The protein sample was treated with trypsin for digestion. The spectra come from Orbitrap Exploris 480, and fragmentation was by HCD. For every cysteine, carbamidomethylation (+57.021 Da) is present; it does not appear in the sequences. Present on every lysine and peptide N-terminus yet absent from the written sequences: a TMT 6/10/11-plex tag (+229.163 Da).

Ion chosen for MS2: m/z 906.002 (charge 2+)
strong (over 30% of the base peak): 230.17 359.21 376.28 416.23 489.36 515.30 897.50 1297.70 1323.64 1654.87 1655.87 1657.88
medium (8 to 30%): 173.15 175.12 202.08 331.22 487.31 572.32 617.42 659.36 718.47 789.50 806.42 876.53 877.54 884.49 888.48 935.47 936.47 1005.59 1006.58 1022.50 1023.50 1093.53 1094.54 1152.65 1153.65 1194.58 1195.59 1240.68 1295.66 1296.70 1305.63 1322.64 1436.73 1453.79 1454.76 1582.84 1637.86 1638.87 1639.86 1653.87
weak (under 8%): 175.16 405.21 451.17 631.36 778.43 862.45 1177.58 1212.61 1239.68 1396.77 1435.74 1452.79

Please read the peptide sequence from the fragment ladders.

The precursor has m/z 906.002 and charge 2+, which gives a neutral mass of 1809.989 Da.

Beginning at water plus a proton (19.018), read the y ions from the C-terminus:
y1 376.28: +357.26 = K(+229.16)
y2 489.36: +113.08 = L/I
y3 617.42: +128.06 = Q
y4 718.47: +101.05 = T
y5 789.50: +71.03 = A
y6 876.53: +87.03 = S
y8 1152.65: +276.12 = a gap, perhaps E + F
y9 1239.68: +87.03 = S
y10 1296.70: +57.02 = G
y(n) 1452.79: +156.09 = a gap, perhaps R, or G + V
MH+ minus the last y ion: 358.21 = E with the terminal +229.16

Here is the b series, read from the N-terminus and starting from a proton (1.007):
b1 359.21: +358.20 = E with the terminal +229.16
b2 416.23: +57.02 = G
b3 515.30: +99.07 = V
b4 572.32: +57.02 = G
b5 659.36: +87.04 = S
b6 806.42: +147.06 = F
b7 935.47: +129.05 = E
b8 1022.50: +87.03 = S
b9 1093.53: +71.03 = A
b10 1194.58: +101.05 = T
b11 1322.64: +128.06 = Q
Spacing between the final b ion and MH+ minus water: 470.35 = a gap, perhaps K(+229.16) + L/I

Matched peptide: EGVGSFESATQIK. Calculated mass: 1809.988 Da. The masses do not tell L from I, so that choice is not read from the ladders.

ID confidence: 99%
Annotated peaks:
  376.28 y(1)
  489.36 y(2)
  617.42 y(3)
  718.47 y(4)
  789.50 y(5)
  876.53 y(6)
  1152.65 y(8)
  1239.68 y(9)
  1296.70 y(10)
  1452.79 y(12)
  359.21 b(1)
  416.23 b(2)
  515.30 b(3)
  572.32 b(4)
  659.36 b(5)
  806.42 b(6)
  935.47 b(7)
  1022.50 b(8)
  1093.53 b(9)
  1194.58 b(10)
  1322.64 b(11)
  331.22 a(1)
  487.31 a(3)
  631.36 a(5)
  778.43 a(6)
  230.17 whole tag
  877.54 y(6) M+1
  936.47 b(7) M+1
  1023.50 b(8) M+1
  1153.65 y(8) M+1